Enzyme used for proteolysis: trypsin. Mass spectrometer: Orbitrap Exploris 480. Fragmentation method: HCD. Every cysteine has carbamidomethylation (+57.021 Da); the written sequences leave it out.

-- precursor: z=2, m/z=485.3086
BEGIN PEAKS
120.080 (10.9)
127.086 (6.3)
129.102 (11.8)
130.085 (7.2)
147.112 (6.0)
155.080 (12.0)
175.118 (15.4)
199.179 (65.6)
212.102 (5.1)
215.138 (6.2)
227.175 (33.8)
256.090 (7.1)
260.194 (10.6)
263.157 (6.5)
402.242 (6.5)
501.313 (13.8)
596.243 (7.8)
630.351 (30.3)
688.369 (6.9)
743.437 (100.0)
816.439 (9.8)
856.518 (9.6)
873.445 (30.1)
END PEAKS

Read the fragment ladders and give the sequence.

The precursor's neutral mass is 968.603 Da, given m/z 485.3086 and charge 2+.

Start at 19.018 (water plus a proton) and follow the y series from the C-terminus:
y1 175.118: +156.100 = R
y3 402.242: +227.124 = a gap that fits A + R, or L/I + N, or Q + V (order open)
y4 501.313: +99.071 = V
y5 630.351: +129.038 = E
y6 743.437: +113.086 = L/I
y7 856.518: +113.081 = L/I
Taking the last y ion from MH+ leaves 113.09 = L/I

Reading, N- to C-terminus: LLLEV[227.124]R (unresolved stretches are given as masses). Read L as L or I.

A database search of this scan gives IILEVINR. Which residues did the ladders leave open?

227.124: IN, 227.127 by calculation
Whole peptide: calculated 968.602 Da, measured 968.603.

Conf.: secure
Peak assignments: y6 743.437, a2 199.179, b2 227.175, y5 630.351, y1 175.118, y4 501.313, y7 856.518, y3 402.242